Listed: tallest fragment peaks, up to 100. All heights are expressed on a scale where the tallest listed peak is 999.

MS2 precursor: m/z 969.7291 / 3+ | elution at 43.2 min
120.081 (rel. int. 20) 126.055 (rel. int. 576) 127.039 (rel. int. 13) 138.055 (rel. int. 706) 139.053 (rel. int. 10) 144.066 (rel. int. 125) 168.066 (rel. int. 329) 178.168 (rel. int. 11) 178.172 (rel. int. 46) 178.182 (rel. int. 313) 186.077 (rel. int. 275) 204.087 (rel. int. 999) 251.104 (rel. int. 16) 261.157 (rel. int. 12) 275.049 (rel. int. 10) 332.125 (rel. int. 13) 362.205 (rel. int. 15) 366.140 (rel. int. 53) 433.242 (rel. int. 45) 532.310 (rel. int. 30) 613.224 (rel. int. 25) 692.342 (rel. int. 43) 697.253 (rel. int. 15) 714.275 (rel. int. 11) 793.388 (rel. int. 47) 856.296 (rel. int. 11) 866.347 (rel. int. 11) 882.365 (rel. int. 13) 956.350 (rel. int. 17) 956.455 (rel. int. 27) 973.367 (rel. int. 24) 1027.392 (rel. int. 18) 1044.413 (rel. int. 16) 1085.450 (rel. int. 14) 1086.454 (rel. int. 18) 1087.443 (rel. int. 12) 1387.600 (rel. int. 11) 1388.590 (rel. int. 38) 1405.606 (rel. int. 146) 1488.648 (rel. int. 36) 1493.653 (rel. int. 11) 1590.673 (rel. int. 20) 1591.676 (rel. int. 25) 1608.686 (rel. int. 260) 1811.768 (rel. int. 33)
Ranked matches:
* DYGN[Glycan:HexNAc5Hex3]YTC[Carbamidomethyl]VATNK	good, 90%
PTMs: an N-glycan of composition HexNAc5Hex3 on N4 and carbamidomethylation on C7 | Elemental formula: C117H183N21O62S | Precursor mass error: +4.2 ppm | Intensity explained: 73%
Peaks accounted for:
mz,ion
138.055,HexNAc fragment
144.066,HexNAc fragment
168.066,HexNAc-2H2O
186.077,HexNAc-H2O
204.087,HexNAc
251.104,a2
261.157,y2
362.205,y3
366.140,HexHexNAc
433.242,y4
532.310,y5
613.224,b5
692.342,y6
697.253,b6-NH3
714.275,b6
793.388,y7
856.296,b7-H2O
956.350,b8-NH3
956.455,y8
973.367,b8
1027.392,b9-NH3
1044.413,b9
1405.606,Y0
1608.686,Y1
1811.768,Y2

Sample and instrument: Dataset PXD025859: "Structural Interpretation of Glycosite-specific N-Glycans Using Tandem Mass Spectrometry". Experimental condition: organism: Mus musculus; material: brain; treatment: fucosidase. The digest was prepared with trypsin. MS2 spectra: HCD, acquired on Orbitrap Fusion Lumos.